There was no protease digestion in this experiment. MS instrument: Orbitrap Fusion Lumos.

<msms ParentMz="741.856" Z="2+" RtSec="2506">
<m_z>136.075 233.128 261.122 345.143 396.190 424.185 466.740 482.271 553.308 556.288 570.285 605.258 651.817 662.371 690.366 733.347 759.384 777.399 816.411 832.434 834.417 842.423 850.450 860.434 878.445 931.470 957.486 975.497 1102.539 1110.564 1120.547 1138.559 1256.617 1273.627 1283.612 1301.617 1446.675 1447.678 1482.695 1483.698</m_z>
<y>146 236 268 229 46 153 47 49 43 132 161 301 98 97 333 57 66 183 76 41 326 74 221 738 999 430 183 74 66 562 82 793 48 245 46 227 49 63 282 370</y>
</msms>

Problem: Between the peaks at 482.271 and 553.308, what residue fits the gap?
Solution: The gap is 71.037, which matches alanine (A), residue mass 71.037.

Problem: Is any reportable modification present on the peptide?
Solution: No, there is none to report.

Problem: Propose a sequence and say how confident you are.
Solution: LPRDAHSTPYYY
Assignment confidence: 0.99
Other possibilities: none

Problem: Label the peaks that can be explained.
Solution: 878.445 b8; 1138.559 b10; 860.434 b8-H2O; 1110.564 a10; 1483.698 precursor isotope; 690.366 b6; 605.258 y4; 1482.695 precursor; 261.122 internal PY; 1273.627 a11; 233.128 internal PY-CO; 345.143 y2; 1301.617 b11; 850.450 a8; 957.486 b9-H2O; 777.399 b7; 424.185 internal PYY; 136.075 imm. Y; 662.371 a6; 1120.547 b10-H2O; 975.497 b9; 759.384 b7-H2O; 482.271 b4; 1283.612 b11-H2O; 553.308 b5

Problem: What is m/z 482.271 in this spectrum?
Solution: m/z 482.271, ion b4, the first 4 residues (LPRD), charge 1+.

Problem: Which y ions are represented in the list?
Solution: y2 and y4.

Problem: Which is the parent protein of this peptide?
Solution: Gamma-tubulin complex component 3 (TUBGCP3, Q96CW5, Homo sapiens), residues 122 to 133.